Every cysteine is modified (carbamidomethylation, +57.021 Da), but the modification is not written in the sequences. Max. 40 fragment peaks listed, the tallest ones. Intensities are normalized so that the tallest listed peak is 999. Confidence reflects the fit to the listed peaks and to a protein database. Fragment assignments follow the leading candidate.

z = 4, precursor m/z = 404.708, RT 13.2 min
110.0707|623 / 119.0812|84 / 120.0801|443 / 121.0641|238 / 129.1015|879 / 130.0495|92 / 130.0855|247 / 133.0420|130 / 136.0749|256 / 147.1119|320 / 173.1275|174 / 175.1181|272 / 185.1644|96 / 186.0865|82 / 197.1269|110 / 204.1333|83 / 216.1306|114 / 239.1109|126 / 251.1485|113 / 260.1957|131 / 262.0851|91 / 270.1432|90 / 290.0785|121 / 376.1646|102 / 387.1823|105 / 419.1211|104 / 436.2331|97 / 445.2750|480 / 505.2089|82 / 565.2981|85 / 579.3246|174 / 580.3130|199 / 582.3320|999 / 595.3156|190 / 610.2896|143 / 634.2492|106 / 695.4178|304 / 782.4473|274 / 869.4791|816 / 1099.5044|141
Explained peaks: 147.1119 [y1 +K]; 260.1957 [y2 +L]; 445.2750 [y4 +GQ]; 582.3320 [y5 +H]; 695.4178 [y6 +L]; 782.4473 [y7 +S]; 869.4791 [y8 +S]; 216.1306 [b2 +SK]; 376.1646 [b3 +C]; 505.2089 [b4 +E]; 634.2492 [b5 +E]; 129.1015 [y1-H2O]; 130.0855 [y1-NH3]; 186.0865 [int(GQ)]; 251.1485 [int(LH)]; 262.0851 [int(CE-CO)]; 290.0785 [int(CE)]; 419.1211 [int(CEE)]; 110.0707 [immonium H]; 133.0420 [immonium C(cam)]
Peptide: SKCEELSSLHGQLK
Probability correct: 0.99
Modified residues: only the fixed ones
Elemental formula: C67H114N20O24S
Calculated mass: 1614.8036 Da
Backbone bonds with an ion: 11 of 13
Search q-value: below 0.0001
Precursor neutral mass: 1614.803 Da

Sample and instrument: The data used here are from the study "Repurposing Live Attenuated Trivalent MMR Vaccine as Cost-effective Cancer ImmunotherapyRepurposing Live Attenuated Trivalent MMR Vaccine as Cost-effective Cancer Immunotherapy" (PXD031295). The origin of the sample is Mus musculus. Sample conditions: strain: Hepa 1-6 syngeneic tumor; material: tumor tissue, formalin-fixed paraffin-embedded. For digestion, trypsin was used. The instrument used was Orbitrap Exploris 480.